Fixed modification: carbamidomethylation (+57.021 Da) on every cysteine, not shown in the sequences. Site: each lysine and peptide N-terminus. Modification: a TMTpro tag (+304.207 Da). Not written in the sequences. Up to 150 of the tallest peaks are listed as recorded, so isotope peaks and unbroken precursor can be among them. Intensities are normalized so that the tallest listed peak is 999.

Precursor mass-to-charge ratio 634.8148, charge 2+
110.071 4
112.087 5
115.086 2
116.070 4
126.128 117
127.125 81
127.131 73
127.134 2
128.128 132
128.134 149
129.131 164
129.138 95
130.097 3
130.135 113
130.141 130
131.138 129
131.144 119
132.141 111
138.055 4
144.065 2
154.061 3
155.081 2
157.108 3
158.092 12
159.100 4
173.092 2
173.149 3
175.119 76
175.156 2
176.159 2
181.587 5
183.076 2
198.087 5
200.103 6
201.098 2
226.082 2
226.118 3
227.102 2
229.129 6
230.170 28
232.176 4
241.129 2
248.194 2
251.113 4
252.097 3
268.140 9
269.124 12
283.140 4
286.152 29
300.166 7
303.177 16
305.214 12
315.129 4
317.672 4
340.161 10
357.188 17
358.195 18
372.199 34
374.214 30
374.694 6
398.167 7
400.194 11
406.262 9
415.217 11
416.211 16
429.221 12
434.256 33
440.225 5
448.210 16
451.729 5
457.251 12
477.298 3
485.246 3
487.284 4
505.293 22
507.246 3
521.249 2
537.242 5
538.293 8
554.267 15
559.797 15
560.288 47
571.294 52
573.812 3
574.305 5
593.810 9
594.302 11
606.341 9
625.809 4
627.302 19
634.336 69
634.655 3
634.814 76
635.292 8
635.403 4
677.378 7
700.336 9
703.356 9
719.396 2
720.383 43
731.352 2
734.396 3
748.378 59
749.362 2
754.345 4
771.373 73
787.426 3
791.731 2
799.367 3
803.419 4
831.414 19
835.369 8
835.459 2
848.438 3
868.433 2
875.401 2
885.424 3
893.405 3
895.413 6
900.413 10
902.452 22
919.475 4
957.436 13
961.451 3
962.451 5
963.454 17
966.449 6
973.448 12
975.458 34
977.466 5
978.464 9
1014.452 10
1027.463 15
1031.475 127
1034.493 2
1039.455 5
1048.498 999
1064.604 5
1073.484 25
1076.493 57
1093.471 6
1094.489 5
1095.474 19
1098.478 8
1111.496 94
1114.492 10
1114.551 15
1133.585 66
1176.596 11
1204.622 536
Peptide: EAENM(+15.99)AQR
Confidence: strong, 90%
Chemical formula: C44[13C]7H86N14[15N]2O19S | Precursor mass error: -0.1 ppm | Bonds covered: 6 of 7 | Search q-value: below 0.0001 | Protein: Tuftelin-interacting protein 11 (Tfip11, Q9ERA6) | Observed mass: 1267.615 Da | Order taken from the database: E3-N4
Annotated peaks: y1 175.119, y2 303.177, y3 374.214, y4 521.249, y7 835.369, b1 434.256, b2 505.293, b4 748.378, b5 895.413, b6 966.449, y1-18 157.108, y1-17 158.092, y2-17 286.152, y3-17 357.188, y4-64 457.251, y5-64 571.294, y6-64 700.336, y7-64 771.373, b2-18 487.284, b4-17 731.352, b5-64 831.414, b6-64 902.452, b7-18 1076.493, a1 406.262, a2 477.298, a3 606.341, a4 720.383, p-18^2+ 625.809, p^2+ 634.814, imm. R-17 112.087, tag ion 305.214, tag reporter 126.128, tag reporter 127.125, tag reporter 127.131, tag reporter 127.134, tag reporter 128.128, tag reporter 128.134, tag reporter 129.131, tag reporter 129.138, tag reporter 130.135, tag reporter 130.141, tag reporter 131.138, tag reporter 131.144, tag reporter 132.141

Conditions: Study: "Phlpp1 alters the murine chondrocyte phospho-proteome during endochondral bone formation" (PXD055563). The sample originates from Mus musculus. Enzyme: trypsin. Instrument | Orbitrap Fusion Lumos.